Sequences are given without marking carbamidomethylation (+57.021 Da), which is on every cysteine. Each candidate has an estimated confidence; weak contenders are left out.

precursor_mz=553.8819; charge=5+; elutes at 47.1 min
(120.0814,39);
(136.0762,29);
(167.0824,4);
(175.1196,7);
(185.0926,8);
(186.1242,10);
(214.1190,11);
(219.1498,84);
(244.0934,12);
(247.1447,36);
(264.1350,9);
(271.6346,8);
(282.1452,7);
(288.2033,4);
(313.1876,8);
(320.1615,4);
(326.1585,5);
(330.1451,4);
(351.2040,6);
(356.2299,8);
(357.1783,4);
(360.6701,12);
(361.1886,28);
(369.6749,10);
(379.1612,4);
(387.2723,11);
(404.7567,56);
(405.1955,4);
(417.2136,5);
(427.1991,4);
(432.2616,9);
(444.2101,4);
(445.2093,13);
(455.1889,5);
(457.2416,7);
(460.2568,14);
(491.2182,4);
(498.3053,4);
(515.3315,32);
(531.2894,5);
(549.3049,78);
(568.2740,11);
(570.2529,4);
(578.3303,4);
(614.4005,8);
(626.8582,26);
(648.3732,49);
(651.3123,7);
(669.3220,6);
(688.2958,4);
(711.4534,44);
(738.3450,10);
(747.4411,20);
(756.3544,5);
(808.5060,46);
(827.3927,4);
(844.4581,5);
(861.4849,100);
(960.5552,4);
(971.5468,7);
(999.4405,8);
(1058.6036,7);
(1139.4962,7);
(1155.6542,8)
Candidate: LPGDGQTSAGDASLQDPPSYPPVQVIR, almost certain
PTMs: none
Elemental formula: C120H189N33O42
Backbone bonds with an ion: 15 of 26
Protein match: Transmembrane protein 44 (TMEM44, Q2T9K0)
Residues: 394-420
Protein's organism: Homo sapiens
Neutral mass: 2764.373 Da
Labelled peaks: 404.7567 y7++, 808.5060 y7, 711.4534 y6, 515.3315 y4, 136.0762 immonium Y, 626.8582 y11++, 445.2093 int PPSY, 244.0934 int AGD, 387.2723 y3, 568.2740 b6, 738.3450 b8-H2O, 264.1350 int PPS-H2O, 614.4005 y5, 1155.6542 y10, 999.4405 b11, 356.2299 y6++, 651.3123 b7-H2O, 282.1452 int PPS, 175.1196 y1, 1139.4962 b13-H2O, 1058.6036 y9, 669.3220 b7, 756.3544 b8, 455.1889 int PGDGQ, 578.3303 y10++, 498.3053 y4-NH3, 288.2033 y2, 357.1783 int LQD, 827.3927 b9, 444.2101 int SLQD

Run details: The specimen is from Homo sapiens. Digestion enzyme: trypsin. The data were collected using HCD fragmentation.